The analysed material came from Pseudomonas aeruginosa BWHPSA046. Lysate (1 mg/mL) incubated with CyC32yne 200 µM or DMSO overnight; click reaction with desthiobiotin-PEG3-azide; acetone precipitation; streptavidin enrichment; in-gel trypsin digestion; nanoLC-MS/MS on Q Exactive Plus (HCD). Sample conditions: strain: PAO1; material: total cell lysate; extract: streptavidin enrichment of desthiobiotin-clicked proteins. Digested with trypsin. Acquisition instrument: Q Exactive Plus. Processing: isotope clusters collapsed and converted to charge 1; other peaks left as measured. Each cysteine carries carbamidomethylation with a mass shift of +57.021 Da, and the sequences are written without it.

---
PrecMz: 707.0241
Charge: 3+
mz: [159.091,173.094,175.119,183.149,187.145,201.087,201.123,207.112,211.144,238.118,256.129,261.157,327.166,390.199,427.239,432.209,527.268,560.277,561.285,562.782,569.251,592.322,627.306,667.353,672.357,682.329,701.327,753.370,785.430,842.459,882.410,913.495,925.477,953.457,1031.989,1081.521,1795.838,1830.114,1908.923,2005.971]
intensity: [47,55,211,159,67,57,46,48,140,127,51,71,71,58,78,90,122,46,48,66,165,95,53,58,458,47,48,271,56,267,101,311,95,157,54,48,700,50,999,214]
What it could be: {"LPLGGSRDEIQAEAIACYR": "high"}
Chemical formula: C90H147N27O30S
Calculated mass: 2118.0528 Da
Precursor mass error: -1.1 ppm
Share of listed intensity explained: 58%
From protein: NAD-specific glutamate dehydrogenase (gdhB, Q9HZE0)
Organism: Pseudomonas aeruginosa
Measured neutral mass: 2118.050 Da
Residues whose order the peaks leave open: G4-E9, A16-Y18
Matched peaks:
ion	m/z
internal AE-CO	173.094
y1	175.119
a2	183.149
internal AE	201.087
b2	211.144
y4	569.251
y5	682.329
y6	753.370
y7	882.410
b9	925.477
y8	953.457
y9	1081.521
y16	1795.838
y17	1908.923
y18	2005.971